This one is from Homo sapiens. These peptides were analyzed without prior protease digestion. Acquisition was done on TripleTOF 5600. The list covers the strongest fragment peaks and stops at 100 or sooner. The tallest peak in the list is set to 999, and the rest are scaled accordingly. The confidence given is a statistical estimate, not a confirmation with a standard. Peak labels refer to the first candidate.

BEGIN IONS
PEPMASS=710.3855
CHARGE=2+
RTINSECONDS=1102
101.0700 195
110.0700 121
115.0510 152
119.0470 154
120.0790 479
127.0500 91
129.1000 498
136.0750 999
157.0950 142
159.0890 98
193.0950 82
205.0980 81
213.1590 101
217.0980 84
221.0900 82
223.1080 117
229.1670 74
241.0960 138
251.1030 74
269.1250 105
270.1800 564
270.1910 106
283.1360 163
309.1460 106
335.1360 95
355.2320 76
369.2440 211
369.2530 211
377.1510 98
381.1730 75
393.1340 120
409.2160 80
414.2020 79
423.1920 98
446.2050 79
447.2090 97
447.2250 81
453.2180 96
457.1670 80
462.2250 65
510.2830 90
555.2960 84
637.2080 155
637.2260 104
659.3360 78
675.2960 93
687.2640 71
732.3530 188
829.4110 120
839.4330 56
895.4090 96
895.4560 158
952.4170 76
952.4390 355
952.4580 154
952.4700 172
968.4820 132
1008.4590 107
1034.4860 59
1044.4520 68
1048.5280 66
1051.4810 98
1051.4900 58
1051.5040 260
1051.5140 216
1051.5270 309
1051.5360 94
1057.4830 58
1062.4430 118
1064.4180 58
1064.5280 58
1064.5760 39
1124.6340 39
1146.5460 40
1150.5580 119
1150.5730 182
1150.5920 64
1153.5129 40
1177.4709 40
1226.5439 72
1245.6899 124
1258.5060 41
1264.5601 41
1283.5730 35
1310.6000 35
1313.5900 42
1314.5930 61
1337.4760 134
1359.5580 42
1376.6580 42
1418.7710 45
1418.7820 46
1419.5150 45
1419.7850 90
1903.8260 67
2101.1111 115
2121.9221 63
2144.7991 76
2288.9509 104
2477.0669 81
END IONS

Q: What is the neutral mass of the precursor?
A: 1418.756 Da = 2 × (m/z − 1.00728).

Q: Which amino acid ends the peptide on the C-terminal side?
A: E, glutamate.

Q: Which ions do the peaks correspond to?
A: 129.1000 (a2), 136.0750 (Imm-Y), 157.0950 (b2), 270.1800 (b3), 369.2530 (b4), 393.1340 (int. GYGD), 447.2250 (y4), 732.3530 (y7), 895.4090 (y8), 952.4390 (y9), 1034.4860 (y10-NH3), 1051.5040 (y10), 1150.5730 (y11)

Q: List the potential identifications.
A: GVLVVGYGDLNGKE (0.99)